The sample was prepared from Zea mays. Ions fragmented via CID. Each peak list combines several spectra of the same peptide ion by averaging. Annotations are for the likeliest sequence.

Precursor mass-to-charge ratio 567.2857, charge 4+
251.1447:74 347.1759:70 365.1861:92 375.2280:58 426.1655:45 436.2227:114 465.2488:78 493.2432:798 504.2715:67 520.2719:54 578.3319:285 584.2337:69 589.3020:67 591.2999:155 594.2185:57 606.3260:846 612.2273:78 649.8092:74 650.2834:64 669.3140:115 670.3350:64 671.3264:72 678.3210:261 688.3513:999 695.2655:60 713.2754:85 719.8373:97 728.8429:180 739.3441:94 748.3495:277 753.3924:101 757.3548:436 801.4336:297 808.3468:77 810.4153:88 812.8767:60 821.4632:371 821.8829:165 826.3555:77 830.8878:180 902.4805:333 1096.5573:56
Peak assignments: 375.2280 -> y3 +VTR, 504.2715 -> y4 +E, 591.2999 -> y5 +S, 688.3513 -> y6 +P, 801.4336 -> y7 +L, 902.4805 -> y8 +T, 520.2719 -> y9(2+) +H, 1096.5573 -> y10 +G, 649.8092 -> y12(2+) +SD, 678.3210 -> y13(2+) +G, 728.8429 -> y14(2+) +T, 757.3548 -> y15(2+) +G, 830.8878 -> y16(2+) +F, 251.1447 -> b2 +HL, 365.1861 -> b3 +N, 436.2227 -> b4 +A, 493.2432 -> b5 +G, 606.3260 -> b6 +I, 753.3924 -> b7 +F, 810.4153 -> b8 +G, 670.3350 -> y6-18, 671.3264 -> y6-17, 669.3140 -> y13-18(2+), 719.8373 -> y14-18(2+), 748.3495 -> y15-18(2+), 821.8829 -> y16-18(2+), 589.3020 -> b6-17, 465.2488 -> a5, 578.3319 -> a6
Assignment: HLNAGIFGTGSDGHTLPSEVTR
Confidence: 0.99
Mods: none | Elemental formula: C97H152N30O33 | Calculated monoisotopic mass: 2265.1138 Da | Matched intensity: 84% | Bond coverage: 17 of 21 | Organism: Zea mays